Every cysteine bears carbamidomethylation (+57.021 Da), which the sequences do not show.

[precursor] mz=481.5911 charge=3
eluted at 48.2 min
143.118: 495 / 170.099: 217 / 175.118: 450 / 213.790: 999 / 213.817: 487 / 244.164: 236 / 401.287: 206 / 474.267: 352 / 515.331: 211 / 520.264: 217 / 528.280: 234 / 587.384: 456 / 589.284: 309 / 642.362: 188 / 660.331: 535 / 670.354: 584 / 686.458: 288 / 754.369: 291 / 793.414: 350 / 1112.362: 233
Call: REELAALADEVAR, secure, 99%
Modifications: none
Chemical formula: C60H103N19O22
Calculated monoisotopic mass: 1441.7525 Da
Mass error: -0.7 ppm
Matched intensity: 34%
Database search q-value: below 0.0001
Observed mass: 1441.751 Da
Residues whose order the peaks leave open: R1-L4, E10-A12
Annotated peaks: 175.118 y1, 474.267 y4, 589.284 y5, 660.331 y6, 528.280 b4, 670.354 b6
Looks chimeric with: RHPEYAVSVLLR, charge 3, m/z 480.61; its peaks: 401.287 y3, 520.264 b4, 587.384 y5, 686.458 y6

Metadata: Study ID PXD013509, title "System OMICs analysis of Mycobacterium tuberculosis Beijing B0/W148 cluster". The sample is from Mycobacterium tuberculosis. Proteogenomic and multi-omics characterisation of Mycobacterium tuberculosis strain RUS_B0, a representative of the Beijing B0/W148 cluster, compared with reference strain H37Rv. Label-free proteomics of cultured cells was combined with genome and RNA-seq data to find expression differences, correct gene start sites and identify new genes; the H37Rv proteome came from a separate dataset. Recorded for this sample: material: cells; medium: Middlebrook 7H9 with OADC; extract: whole-cell lysate, in-gel trypsin digest. Digestion of the proteins employed trypsin. Instrument | Q Exactive.